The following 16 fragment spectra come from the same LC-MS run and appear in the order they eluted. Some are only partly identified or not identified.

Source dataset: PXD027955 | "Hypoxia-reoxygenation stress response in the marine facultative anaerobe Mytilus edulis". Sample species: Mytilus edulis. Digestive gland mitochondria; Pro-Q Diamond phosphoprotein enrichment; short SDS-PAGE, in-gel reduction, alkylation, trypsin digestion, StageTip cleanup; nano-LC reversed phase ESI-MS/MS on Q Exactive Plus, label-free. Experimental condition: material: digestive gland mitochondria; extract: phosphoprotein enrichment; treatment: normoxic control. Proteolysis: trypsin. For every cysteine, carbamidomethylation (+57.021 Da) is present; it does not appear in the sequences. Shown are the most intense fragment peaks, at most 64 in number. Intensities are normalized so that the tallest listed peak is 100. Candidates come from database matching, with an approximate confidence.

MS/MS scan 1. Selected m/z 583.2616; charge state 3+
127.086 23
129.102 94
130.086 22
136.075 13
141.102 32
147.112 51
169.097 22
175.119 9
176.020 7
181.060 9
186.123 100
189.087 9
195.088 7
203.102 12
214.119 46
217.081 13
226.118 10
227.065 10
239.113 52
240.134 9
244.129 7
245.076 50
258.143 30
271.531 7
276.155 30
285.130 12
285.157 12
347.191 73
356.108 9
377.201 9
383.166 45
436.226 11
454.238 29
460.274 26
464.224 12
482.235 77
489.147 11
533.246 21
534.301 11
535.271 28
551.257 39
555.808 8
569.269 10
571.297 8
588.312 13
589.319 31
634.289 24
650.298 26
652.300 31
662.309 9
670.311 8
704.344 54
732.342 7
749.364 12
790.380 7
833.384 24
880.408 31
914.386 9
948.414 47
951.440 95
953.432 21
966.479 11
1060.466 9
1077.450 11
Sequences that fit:
1) HTSGVSTEDEDEIAEK with an M+1 precursor: almost certain, 99%
Cleavages seen: 13 of 15
Marked peaks: y1-H2O 129.102; y1-NH3 130.086; y1 147.112; int TS 189.087; int ED-CO 217.081; int SGV-H2O 226.118; int ED-H2O 227.065; b2 239.113; int SGV 244.129; int ED 245.076; y2-H2O 258.143; y2 276.155; y3 347.191; b4 383.166; a5 454.238; y4 460.274; b5-H2O 464.224; b5 482.235; int EDED 489.147; b6-H2O 551.257; b6 569.269; y5 589.319; b7-H2O 652.300; b7 670.311; y6 704.344; y7 833.384; b9 914.386; y8 948.414; y9 1077.450

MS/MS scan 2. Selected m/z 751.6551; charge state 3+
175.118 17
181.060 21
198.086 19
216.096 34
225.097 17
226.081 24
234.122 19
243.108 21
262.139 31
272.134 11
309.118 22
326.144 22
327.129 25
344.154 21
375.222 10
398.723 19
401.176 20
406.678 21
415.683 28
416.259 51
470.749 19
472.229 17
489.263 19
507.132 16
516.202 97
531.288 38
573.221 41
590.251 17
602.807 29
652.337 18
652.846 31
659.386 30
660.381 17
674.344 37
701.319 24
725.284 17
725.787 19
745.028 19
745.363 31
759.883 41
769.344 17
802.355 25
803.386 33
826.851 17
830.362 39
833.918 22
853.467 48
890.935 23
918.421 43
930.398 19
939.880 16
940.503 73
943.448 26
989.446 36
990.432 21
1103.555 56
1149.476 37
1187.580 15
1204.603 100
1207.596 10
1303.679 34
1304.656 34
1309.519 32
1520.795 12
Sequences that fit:
1) RDEN(+0.98)GKEICCADEGQNLDK with an M+1 precursor: highly likely, 90%
Cleavages seen: 15 of 18
Marked peaks: y2 262.139; b2 272.134; y3 375.222; b3 401.176; b7-H2O++ 406.678; b7++ 415.683; b8++ 472.229; y4 489.263; int CCAD 507.132; b4 516.202; b5 573.221; y6 674.344; b6 701.319; b12++ 725.284; b12++ 13C 725.787; y7 803.386; b7 830.362; y8 918.421; b8 943.448; y9 989.446; y10 1149.476; y11 1309.519

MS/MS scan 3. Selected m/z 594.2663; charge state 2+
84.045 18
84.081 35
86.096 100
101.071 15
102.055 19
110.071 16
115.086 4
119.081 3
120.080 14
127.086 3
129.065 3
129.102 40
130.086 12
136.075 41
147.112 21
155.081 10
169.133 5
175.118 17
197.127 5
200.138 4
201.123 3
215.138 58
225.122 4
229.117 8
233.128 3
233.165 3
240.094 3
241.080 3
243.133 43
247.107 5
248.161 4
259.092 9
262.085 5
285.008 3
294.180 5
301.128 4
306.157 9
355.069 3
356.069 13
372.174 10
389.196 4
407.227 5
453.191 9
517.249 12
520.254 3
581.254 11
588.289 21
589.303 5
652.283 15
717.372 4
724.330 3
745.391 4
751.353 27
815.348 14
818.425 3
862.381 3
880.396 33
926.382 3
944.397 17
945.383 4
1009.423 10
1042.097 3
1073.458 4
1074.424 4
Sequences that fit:
1) LEEYAQM(+15.99)MR with an M+1 precursor: highly likely, 95%
Cleavages seen: 7 of 8
Marked peaks: imm. E-H2O 84.045; imm. L/I 86.096; imm. Q 101.071; imm. E 102.055; imm. Y 136.075; y1 175.118; a2 215.138; b2-H2O 225.122; int EE-H2O 241.080; b2 243.133; int EE 259.092; y2 306.157; b3 372.174; y3-CH4SO 389.196; y3 453.191; y4-CH4SO 517.249; y4 581.254; y5-CH4SO 588.289; y5 652.283; y6-CH4SO 751.353; y6 815.348; y7-CH4SO 880.396; y7-H2O 926.382; y7 944.397

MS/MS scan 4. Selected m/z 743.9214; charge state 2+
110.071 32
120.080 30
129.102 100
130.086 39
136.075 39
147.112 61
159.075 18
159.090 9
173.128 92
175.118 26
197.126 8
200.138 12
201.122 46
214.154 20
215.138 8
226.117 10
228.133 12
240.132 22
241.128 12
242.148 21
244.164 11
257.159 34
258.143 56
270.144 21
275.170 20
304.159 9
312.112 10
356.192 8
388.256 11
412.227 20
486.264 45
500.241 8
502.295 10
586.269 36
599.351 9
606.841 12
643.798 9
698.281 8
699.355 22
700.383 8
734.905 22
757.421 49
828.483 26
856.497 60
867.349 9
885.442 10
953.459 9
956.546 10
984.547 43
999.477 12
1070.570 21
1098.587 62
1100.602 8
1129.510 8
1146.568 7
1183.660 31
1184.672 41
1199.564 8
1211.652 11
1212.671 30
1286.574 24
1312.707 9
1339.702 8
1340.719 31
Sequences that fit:
1) TRLDLTGVQNLQK with an M+1 precursor: almost certain, 99%
Cleavages seen: 8 of 12
Marked peaks: y1-H2O 129.102; y1-NH3 130.086; y1 147.112; b2-NH3 241.128; y2-H2O 257.159; y2-NH3 258.143; y2 275.170; int QNL 356.192; y3 388.256; b4 486.264; y4 502.295; b5 599.351; parent-NH3++ 734.905; b7 757.421; b8 856.497; a9 956.546; b9 984.547; b10 1098.587; b11 1211.652

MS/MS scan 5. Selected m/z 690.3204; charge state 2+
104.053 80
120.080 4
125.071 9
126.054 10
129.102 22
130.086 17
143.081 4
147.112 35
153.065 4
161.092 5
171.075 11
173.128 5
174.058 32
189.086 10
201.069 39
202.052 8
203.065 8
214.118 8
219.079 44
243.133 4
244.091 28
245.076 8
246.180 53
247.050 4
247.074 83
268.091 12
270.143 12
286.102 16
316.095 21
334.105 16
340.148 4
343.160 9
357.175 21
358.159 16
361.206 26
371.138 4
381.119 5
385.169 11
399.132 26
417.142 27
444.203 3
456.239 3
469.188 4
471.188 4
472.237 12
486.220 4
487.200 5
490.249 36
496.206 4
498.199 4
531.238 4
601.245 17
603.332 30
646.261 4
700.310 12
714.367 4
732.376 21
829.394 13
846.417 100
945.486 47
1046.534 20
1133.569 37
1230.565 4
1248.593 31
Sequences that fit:
1) KDIDSNSEDEVK with an M+1 precursor: about even, 50%
2) another sequence or form: about even, 50%
Marked peaks: y1-H2O 129.102; y1-NH3 130.086; y1 147.112; y2 246.180; b4 472.237; y4 490.249

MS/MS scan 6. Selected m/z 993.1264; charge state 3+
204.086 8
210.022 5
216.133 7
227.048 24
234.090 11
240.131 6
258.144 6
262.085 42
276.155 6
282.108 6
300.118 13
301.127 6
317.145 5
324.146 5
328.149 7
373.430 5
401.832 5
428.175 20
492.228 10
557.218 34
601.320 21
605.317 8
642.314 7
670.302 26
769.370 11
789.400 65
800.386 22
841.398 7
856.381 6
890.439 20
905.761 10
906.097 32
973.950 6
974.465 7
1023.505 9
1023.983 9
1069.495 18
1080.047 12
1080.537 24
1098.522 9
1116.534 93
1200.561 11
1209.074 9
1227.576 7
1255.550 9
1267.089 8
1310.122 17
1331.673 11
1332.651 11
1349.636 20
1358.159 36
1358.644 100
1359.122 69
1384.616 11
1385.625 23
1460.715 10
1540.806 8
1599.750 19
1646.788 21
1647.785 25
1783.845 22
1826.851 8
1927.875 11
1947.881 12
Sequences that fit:
1) TCPSDQEIVYHWESKPETPSLSEEK with an M+1 precursor: more likely than not, 75%
2) TCPSDQ(+0.98)EIVYHWESKPETPSLSEEK: less likely, 25%
The extra dalton could be deamidation or an isotope peak.
Marked peaks under the best match: a2 234.090; y2-H2O 258.144; b2 262.085; y2 276.155; int PSD-H2O 282.108; int PSD 300.118; int PET 328.149; int PSDQ 428.175; y4 492.228; int PSDQE 557.218; y5 605.317; int PSDQEI 670.302; y7 789.400; y8 890.439; y23+++ 905.761; y23+++ 13C 906.097; y16++ 973.950; y17++ 1023.505; y18++ 1080.047; y10-H2O 1098.522; y10 1116.534; y12 1331.673; y23-NH3++ 1349.636; y23++ 1358.159; y13 1460.715; y14 1646.788; y14 13C 1647.785; y15 1783.845

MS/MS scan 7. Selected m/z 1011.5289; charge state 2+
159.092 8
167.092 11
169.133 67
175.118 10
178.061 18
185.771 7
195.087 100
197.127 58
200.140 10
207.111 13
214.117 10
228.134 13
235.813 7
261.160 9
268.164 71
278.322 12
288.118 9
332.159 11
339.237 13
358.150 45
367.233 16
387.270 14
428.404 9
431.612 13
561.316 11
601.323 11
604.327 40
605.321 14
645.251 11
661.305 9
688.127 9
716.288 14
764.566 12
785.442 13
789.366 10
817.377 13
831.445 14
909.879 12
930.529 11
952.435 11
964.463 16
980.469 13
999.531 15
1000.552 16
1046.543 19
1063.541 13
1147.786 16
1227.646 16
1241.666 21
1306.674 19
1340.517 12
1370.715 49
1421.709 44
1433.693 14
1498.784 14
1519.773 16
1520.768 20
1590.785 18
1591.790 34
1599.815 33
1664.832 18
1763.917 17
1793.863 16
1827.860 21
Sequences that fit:
1) YAPVAVNNFDVNINLETK with an M+1 precursor: more likely than not, 70%
2) YAPVAVN(+0.98)NFDVNINLETK: less likely, 5%
3) another sequence or form: less likely, 25%
The extra dalton could be deamidation or an isotope peak.
Marked peaks under the best match: a2 207.111; b3 332.159; b6 601.323; y5 604.327; y7 831.445; y8 930.529; y11 1306.674; y13 1519.773; y13 13C 1520.768; y14 1590.785; y14 13C 1591.790

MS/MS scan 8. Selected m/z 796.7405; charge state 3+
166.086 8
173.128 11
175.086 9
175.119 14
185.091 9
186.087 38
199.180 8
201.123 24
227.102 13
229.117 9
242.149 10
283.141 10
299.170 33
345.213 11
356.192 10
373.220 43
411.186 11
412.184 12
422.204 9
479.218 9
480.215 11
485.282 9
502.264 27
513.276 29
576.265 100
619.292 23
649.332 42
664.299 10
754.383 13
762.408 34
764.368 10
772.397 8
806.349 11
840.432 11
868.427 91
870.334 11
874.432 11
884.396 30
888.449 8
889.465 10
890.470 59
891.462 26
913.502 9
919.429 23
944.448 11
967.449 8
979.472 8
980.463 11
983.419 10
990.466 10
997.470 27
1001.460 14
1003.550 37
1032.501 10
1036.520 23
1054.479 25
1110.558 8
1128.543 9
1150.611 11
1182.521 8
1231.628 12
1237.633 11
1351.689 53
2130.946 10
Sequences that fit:
1) SRPTAPGSNPANSFLQLFEPTR with an M+1 precursor: almost certain, 98%
Cleavages seen: 13 of 21
Marked peaks: y1 175.119; int AN 186.087; int EP 227.102; int LQ 242.149; int NPA 283.141; y3-NH3 356.192; y3 373.220; a5 485.282; y4 502.264; b5 513.276; b13++ 619.292; y5 649.332; b8 754.383; y6 762.408; a9 840.432; b9 868.427; y7 890.470; y8 1003.550; b11 1036.520; y9 1150.611; y10 1237.633; y11 1351.689

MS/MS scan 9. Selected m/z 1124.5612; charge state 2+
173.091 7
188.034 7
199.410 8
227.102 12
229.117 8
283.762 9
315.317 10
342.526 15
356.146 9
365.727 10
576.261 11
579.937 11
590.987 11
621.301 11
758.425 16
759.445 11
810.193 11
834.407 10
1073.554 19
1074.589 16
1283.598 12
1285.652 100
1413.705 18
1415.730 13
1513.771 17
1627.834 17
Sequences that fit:
1) AADLSYNVQPDSVEGIWNLR with an M+1 precursor: about even, 60%
2) another sequence or form: about even, 40%
Marked peaks: int DL 229.117; y6 758.425; b8 834.407; y9 1073.554; y11 1285.652; y12 1413.705

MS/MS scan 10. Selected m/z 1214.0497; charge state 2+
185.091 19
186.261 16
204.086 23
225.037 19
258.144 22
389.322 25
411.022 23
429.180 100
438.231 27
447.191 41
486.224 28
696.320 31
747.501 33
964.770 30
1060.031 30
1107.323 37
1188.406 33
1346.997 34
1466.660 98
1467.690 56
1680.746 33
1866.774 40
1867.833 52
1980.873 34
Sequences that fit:
1) EGIM(+15.99)IGEDVGEDLEQVEEYQK with an M+1 precursor: highly likely, 90%
Cleavages seen: 5 of 20
Marked peaks: y2-NH3 258.144; b4-H2O 429.180; y3 438.231; b4 447.191; y5 696.320; y12 1466.660; y14 1680.746

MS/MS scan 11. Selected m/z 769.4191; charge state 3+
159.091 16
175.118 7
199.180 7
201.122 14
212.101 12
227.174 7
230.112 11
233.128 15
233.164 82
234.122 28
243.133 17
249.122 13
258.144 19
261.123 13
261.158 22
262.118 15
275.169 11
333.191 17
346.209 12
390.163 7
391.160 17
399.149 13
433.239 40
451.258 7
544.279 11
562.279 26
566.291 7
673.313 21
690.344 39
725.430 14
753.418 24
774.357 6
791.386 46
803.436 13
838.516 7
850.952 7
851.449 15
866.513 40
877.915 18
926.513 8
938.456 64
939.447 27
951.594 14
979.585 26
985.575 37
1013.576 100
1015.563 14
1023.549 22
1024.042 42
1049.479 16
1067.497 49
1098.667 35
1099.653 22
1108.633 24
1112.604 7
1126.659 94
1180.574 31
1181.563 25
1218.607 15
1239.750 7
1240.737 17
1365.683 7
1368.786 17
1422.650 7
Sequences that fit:
1) FISAN(+0.98)RLPLIIEFTQESAQK: highly likely, 90%
Cleavages seen: 12 of 19
Marked peaks: int LI-CO 199.180; int IS 201.122; int TQ-H2O 212.101; int LI 227.174; int TQ 230.112; a2 233.164; int IE 243.133; int FT 249.122; y2-NH3 258.144; b2 261.158; y2 275.169; y3 346.209; y4 433.239; y5-H2O 544.279; y5 562.279; y6-NH3 673.313; b6 690.344; y7-NH3 774.357; y7 791.386; b7 803.436; y8 938.456; a9 985.575; b9 1013.576; y18++ 1023.549; y18++ 13C 1024.042; y9-H2O 1049.479; y9 1067.497; a10 1098.667; b10-H2O 1108.633; b10 1126.659; y10 1180.574; b11 1239.750; b12 1368.786

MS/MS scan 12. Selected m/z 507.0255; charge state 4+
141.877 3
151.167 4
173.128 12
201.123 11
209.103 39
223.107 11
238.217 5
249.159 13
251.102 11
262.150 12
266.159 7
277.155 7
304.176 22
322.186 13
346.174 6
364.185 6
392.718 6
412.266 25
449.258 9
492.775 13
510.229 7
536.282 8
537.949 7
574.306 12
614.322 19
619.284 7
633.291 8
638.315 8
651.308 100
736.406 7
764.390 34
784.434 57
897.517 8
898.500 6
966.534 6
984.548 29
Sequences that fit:
1) HALVDDILYSLGLSDHKK with an M+1 precursor: almost certain, 99%
Cleavages seen: 11 of 17
Marked peaks: int SL-CO 173.128; int SL 201.123; b2 209.103; int YS-CO 223.107; int LY-CO 249.159; int YS 251.102; y7+++ 262.150; int HK 266.159; int LY 277.155; b3-H2O 304.176; b3 322.186; int LYS-H2O 346.174; int LYS 364.185; y7++ 392.718; y3 412.266; y8++ 449.258; y9++ 492.775; b5 536.282; y10++ 574.306; y5 614.322; b6-H2O 633.291; b6 651.308; b7 764.390; y7 784.434; y8 897.517; y9-H2O 966.534; y9 984.548

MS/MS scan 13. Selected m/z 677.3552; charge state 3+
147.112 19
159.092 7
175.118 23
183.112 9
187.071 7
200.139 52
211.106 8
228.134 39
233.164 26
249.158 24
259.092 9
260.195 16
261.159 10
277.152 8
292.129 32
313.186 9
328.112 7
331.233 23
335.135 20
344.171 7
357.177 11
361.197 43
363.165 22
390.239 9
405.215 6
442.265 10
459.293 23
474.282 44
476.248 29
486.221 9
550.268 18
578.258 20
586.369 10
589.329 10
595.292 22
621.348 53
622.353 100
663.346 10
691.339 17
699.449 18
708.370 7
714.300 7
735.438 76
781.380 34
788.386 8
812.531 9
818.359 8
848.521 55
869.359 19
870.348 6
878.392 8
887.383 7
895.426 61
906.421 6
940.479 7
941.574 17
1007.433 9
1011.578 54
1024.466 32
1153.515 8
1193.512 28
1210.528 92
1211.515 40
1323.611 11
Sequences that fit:
1) NLEESTGSSLYLLYQAIK with an M+1 precursor: almost certain, 99%
Cleavages seen: 12 of 17
Marked peaks: y1 147.112; a2 200.139; b2-NH3 211.106; b2 228.134; y2 260.195; int QAI 313.186; y3 331.233; b3 357.177; int YQA 363.165; int LYL 390.239; int LYQ 405.215; y4-NH3 442.265; y4 459.293; int LYQA 476.248; b4 486.221; y5 622.353; b7-NH3 714.300; y6 735.438; b8 818.359; y7 848.521; b9-H2O 887.383; y8 1011.578

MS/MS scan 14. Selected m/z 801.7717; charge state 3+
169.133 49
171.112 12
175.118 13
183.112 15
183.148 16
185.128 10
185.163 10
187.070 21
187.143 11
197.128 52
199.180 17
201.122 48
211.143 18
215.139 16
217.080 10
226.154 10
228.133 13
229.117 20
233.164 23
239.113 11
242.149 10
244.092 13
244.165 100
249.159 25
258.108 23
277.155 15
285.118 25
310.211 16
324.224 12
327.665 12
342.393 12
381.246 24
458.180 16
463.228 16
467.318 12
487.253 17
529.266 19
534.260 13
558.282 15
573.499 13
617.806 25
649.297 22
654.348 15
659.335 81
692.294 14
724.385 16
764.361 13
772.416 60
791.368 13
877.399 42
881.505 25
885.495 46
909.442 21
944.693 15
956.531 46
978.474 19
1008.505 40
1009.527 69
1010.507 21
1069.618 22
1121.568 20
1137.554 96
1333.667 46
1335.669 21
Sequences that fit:
1) LFPHEVADVEPVIALLTAQDPK with an M+1 precursor: almost certain, 99%
Cleavages seen: 12 of 21
Marked peaks: y2-H2O 226.154; a2 233.164; y2 244.165; int PVI 310.211; int PVIA 381.246; int PHEV 463.228; y4 487.253; int PHEVA 534.260; y5 558.282; b11++ 617.806; y6 659.335; y7 772.416; y8 885.495; b8 909.442; y9 956.531; b9 1008.505; y10 1069.618; b10 1137.554; b12 1333.667

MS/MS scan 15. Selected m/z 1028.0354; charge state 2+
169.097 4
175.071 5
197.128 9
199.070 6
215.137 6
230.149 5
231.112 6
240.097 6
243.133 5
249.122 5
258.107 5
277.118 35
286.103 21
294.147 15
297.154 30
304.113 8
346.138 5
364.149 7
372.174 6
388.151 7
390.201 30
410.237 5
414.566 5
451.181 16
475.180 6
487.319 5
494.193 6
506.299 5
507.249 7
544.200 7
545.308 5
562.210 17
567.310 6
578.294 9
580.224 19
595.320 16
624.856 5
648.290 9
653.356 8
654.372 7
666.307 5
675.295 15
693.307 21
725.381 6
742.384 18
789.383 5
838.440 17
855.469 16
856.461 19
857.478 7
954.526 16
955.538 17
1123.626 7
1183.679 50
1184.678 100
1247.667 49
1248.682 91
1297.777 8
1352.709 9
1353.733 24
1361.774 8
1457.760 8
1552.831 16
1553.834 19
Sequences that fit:
1) SSEFELIPAQLNAFLVM(+15.99)K with an M+2 precursor: almost certain, 99%
Cleavages seen: 9 of 17
Marked peaks: b2 175.071; y2-CH4SO 230.149; y2-NH3 277.118; b3-H2O 286.103; y2 294.147; int PAQ 297.154; b3 304.113; int SEF-H2O 346.138; int SEF 364.149; int FEL 390.201; int IPAQ 410.237; b4 451.181; y4 506.299; b5-H2O 562.210; b5 580.224; int PAQLNA 595.320; b6-H2O 675.295; b6 693.307; y7 838.440; y11-CH4SO 1183.679; y11-CH4SO 13C 1184.678; y11 1247.667

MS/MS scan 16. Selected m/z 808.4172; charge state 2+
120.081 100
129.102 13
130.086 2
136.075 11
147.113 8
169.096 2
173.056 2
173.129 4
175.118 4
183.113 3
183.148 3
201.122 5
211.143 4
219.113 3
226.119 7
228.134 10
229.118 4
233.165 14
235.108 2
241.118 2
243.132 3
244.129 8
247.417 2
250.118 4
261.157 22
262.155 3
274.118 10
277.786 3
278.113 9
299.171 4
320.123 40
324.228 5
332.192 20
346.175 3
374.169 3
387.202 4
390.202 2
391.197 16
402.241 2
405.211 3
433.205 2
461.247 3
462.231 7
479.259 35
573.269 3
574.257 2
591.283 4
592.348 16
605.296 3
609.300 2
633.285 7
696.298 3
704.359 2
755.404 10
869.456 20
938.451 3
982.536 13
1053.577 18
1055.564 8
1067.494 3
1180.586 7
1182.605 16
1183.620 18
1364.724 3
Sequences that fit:
1) GDFLEAINYLFANK with an M+1 precursor: almost certain, 99%
Cleavages seen: 12 of 13
Marked peaks: imm. F 120.081; y1-H2O 129.102; y1-NH3 130.086; imm. Y 136.075; y1 147.113; b2 173.056; int FA 219.113; int IN 228.134; int LE 243.132; y2-NH3 244.129; int NY-CO 250.118; y2 261.157; int NY 278.113; int AIN 299.171; b3 320.123; y3 332.192; int FLE 390.202; int INY 391.197; a4 405.211; b4 433.205; y4-H2O 461.247; y4-NH3 462.231; y4 479.259; y5 592.348; a6 605.296; b6 633.285; y6 755.404; y7 869.456; y8 982.536; y9 1053.577; y10 1182.605